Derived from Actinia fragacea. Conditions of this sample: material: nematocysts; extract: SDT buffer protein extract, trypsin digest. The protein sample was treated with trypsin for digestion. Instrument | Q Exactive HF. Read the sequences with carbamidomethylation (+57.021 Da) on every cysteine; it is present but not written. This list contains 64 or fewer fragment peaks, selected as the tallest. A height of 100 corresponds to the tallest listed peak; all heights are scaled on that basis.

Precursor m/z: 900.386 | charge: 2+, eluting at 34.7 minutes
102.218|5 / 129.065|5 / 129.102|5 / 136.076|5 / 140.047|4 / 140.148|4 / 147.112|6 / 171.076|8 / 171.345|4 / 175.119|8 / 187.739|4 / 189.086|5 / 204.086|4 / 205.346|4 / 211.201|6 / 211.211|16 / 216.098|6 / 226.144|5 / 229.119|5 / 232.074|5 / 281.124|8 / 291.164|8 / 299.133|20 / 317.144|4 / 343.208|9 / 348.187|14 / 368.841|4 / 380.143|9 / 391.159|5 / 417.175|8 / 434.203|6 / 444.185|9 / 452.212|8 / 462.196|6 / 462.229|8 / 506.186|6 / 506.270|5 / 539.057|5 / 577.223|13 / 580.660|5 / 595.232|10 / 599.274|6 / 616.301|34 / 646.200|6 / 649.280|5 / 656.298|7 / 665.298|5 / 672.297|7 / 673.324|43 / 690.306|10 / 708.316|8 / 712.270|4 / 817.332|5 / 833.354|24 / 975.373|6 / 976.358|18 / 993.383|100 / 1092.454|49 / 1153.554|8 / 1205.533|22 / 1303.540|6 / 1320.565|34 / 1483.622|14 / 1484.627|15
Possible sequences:
1. AGSTYDLVCCGPGNGGSK - almost certain
Modifications: only the fixed ones | Protein match: Uncharacterized protein LOC116291402 (LOC116291402, A0A6P8HP75) | Residues: 198-215
Peaks accounted for: y1 = 147.112; y3 = 291.164; y4 = 348.187; y5 = 462.229; y7 = 616.301; y8 = 673.324; y9 = 833.354; y9 2+ = 417.175; y10 = 993.383; y11 = 1092.454; y12 = 1205.533; y13 = 1320.565; y14 = 1483.622; b2 = 129.065; b3 = 216.098; b4 = 317.144; b6 = 595.232; b7 = 708.316; y1-H2O = 129.102; y7-NH3 = 599.274; y8-NH3 = 656.298; y10-H2O = 975.373; y10-NH3 = 976.358; y13-NH3 = 1303.540; b4-H2O = 299.133; b5-H2O = 462.196; b6-H2O = 577.223; b7-H2O = 690.306; int ST-H2O = 171.076; int ST = 189.086; int DL = 229.119; int TYD = 380.143; Y immonium = 136.076; y14 iso1 = 1484.627